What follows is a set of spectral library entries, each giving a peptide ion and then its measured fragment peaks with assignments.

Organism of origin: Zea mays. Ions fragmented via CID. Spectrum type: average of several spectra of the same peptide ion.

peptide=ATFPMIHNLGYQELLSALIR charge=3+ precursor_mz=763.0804
302.14 (0.21) "b3-H2O"
401.28 (0.11) "y3"
472.32 (0.23) "y4"
559.35 (0.98) "y5"
592.27 (0.15)
601.79 (0.10)
665.81 (0.15)
672.43 (1.00) "y6"
687.33 (0.18) "b12^2"
706.36 (0.14) "PMIHNL internal"
743.34 (0.11)
751.85 (0.36) "b13^2"
785.51 (0.65) "y7"
808.39 (0.15) "b14^2"
914.55 (0.55) "y8"
976.02 (0.12) "y17-NH3^2"
976.52 (0.17) "y17-NH3^2 13C"
984.53 (0.61) "y17^2"
1042.61 (0.18) "y9"
1058.06 (0.20) "y18^2"
1082.53 (0.15) "b10"
1245.59 (0.12) "b11"
Confidence: 0.99

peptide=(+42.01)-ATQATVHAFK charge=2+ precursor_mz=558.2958
212.10 (0.03) "TQ-H2O internal"
230.11 (0.08) "TQ internal"
283.13 (0.03) "TQA-H2O internal"
294.18 (0.07) "y2"
301.14 (0.04) "TQA internal"
325.14 (0.12) "b3-H2O"
338.18 (0.07) "TVH internal"
356.16 (0.05) "HAF internal"
365.21 (0.13) "y3"
381.22 (0.04)
409.21 (0.15) "ATVH internal"
414.19 (0.07) "b4"
442.24 (0.08) "y8-H2O^2"
442.73 (0.13) "y8-NH3^2"
452.25 (0.04)
462.23 (0.05)
462.73 (0.05)
475.24 (0.09)
480.25 (0.14)
484.25 (0.07) "y4-H2O"
492.25 (0.04)
497.23 (0.08) "b5-H2O"
501.76 (0.11) "y9^2"
502.27 (0.36) "y4"
515.24 (0.04) "b5"
520.24 (0.08)
528.28 (0.03)
537.27 (0.04)
540.77 (0.09)
549.28 (0.09) "precursor-H2O^2"
556.28 (0.05)
579.27 (0.03)
591.28 (0.08)
596.29 (0.06) "b6-H2O"
599.32 (0.04)
601.34 (0.19) "y5"
608.31 (0.06)
627.32 (0.11)
638.32 (0.04)
684.37 (0.10) "y6-H2O"
702.38 (0.53) "y6"
709.35 (0.04)
733.35 (0.03) "b7-H2O"
738.35 (0.06)
751.36 (0.07) "b7"
755.41 (0.11) "y7-H2O"
773.42 (1.00) "y7"
822.40 (0.07) "b8"
856.42 (0.03)
866.44 (0.04)
883.47 (0.06) "y8-H2O"
884.45 (0.30) "y8-NH3"
901.48 (0.28) "y8"
969.47 (0.05) "b9"
1002.52 (0.09) "y9"
Confidence: 0.99

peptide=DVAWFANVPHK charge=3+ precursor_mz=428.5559
142.08 (0.07)
159.10 (0.04)
169.10 (0.04)
187.11 (0.53) "a2"
215.10 (0.41) "b2"
230.13 (0.18) "AW-CO internal"
234.12 (0.04)
235.12 (0.05)
258.13 (0.42) "AW internal"
306.16 (0.08)
363.23 (0.06)
381.22 (0.42) "y3"
406.74 (0.05) "y7^2"
456.32 (0.05)
472.22 (0.03) "b4"
476.26 (0.03)
477.23 (0.03)
480.29 (0.04) "y4"
491.25 (0.10) "y8-NH3^2"
499.76 (0.06) "y8^2"
499.78 (0.04)
500.27 (0.03)
529.30 (0.04)
535.29 (0.49) "y9^2"
549.35 (0.04)
569.40 (0.18)
573.25 (0.04)
577.31 (0.03) "y5-NH3"
594.34 (0.20) "y5"
595.34 (0.03) "y5 13C"
665.38 (0.64) "y6"
666.36 (0.07)
682.49 (0.18)
786.38 (0.04) "b7-H2O"
812.45 (1.00) "y7"
882.44 (0.03)
Confidence: 0.99